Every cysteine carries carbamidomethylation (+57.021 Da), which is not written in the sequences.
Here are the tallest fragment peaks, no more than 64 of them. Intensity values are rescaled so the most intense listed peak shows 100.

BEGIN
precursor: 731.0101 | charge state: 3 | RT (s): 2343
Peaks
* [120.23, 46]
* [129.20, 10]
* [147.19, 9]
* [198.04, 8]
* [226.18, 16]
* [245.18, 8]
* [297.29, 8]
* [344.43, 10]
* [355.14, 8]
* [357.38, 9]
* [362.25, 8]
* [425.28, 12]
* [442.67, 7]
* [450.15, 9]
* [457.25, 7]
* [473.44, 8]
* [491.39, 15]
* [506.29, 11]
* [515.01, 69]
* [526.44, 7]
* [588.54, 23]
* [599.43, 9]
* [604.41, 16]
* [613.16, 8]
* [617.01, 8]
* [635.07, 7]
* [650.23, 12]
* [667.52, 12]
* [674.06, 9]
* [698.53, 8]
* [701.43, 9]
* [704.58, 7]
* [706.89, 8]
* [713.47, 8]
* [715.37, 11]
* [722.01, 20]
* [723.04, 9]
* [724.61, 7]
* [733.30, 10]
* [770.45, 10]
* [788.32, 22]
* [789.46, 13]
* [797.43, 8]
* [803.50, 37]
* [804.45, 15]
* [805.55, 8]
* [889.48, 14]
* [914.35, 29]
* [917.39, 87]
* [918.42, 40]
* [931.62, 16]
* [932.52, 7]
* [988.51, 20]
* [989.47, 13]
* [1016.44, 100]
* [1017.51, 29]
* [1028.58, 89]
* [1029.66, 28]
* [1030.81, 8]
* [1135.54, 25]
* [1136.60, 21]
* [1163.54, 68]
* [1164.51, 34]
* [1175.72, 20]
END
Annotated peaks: b8 at 1016.44, y9 at 1028.58, b7 at 917.39, y9++ at 515.01, b9 at 1163.54, imm(F) at 120.23, b7 M+1 at 918.42, y7 at 803.50, b9 M+1 at 1164.51, b8 M+1 at 1017.51, y9 M+1 at 1029.66, y10++ at 588.54, b6 at 788.32, y10 at 1175.72, a8 at 988.51, y8 at 931.62, y5 at 604.41, y4 at 491.39, y7 M+1 at 804.45, b6 M+1 at 789.46, b6-H2O at 770.45, y1-H2O at 129.20, y1 at 147.19, y3 at 362.25, y4-H2O at 473.44, y8 M+1 at 932.52
Sequence: EEREEDEVFPQAQLEQSK
Posterior probability: 0.99
Next best: none
PTMs: none | Molecular formula: C92H143N25O37 | Precursor mass error: +0.4 ppm | Matched intensity: 67% | Backbone bonds with an ion: 10 of 17 | Protein match: Tetratricopeptide repeat protein 36 (TTC36, A6NLP5) | Neutral mass: 2190.008 Da

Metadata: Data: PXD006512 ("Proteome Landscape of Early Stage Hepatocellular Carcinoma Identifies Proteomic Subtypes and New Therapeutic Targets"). The biological material was derived from Homo sapiens. The enzyme used for digestion was trypsin. Acquisition details: instrument Orbitrap Fusion, fragmentation HCD. Fragments were measured at unit resolution, so match them within 0.5 m/z.